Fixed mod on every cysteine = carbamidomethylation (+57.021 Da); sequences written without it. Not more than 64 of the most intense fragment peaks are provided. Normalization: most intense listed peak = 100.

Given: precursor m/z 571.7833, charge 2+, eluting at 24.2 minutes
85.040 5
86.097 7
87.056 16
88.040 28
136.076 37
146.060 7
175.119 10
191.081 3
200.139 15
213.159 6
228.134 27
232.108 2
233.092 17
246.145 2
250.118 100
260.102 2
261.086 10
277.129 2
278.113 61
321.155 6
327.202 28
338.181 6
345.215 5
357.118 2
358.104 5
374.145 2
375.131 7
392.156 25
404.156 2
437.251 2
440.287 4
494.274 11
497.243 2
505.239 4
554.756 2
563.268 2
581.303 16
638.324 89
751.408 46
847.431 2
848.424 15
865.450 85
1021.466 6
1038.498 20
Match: NYNLGSGVYR [high]
Formula: C50H75N15O16
Precursor mass error: +0.4 ppm
Matched intensity: 80%
Bonds covered: 8 of 9
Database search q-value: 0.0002
Measured neutral mass: 1141.552 Da
Fragment annotation: 175.12 = y1, 338.18 = y2, 437.25 = y3, 494.27 = y4, 581.30 = y5, 638.32 = y6, 751.41 = y7, 865.45 = y8, 278.11 = b2, 392.16 = b3, 505.24 = b4, 321.16 = y2-NH3, 848.42 = y8-NH3, 260.10 = b2-H2O, 261.09 = b2-NH3, 374.15 = b3-H2O, 375.13 = b3-NH3, 87.06 = a1, 250.12 = a2, 563.27 = parent-NH3^2+, 200.14 = int. NL-CO, 228.13 = int. NL, 86.10 = immonium L/I, 136.08 = immonium Y

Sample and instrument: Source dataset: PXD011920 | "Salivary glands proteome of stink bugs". Comparative proteomics of salivary glands from two phytophagous stink bugs, the invasive brown marmorated stink bug and the native southern green stink bug, to characterise salivary proteins potentially involved in plant-insect interactions. Salivary glands were dissected from mature females of each species and analysed by LC-MS/MS. Salivary glands of four mature females per species dissected, sonicated in extraction buffer, centrifuged; reduced, alkylated, 2D Clean-Up Kit, in-solution trypsin digestion; nanoLC-ESI Q Exactive Plus, positive mode. Conditions of this sample: material: salivary glands (mature females); extract: soluble protein, trypsin digest. The peptides come from proteins digested with trypsin. Data acquired on Q Exactive Plus.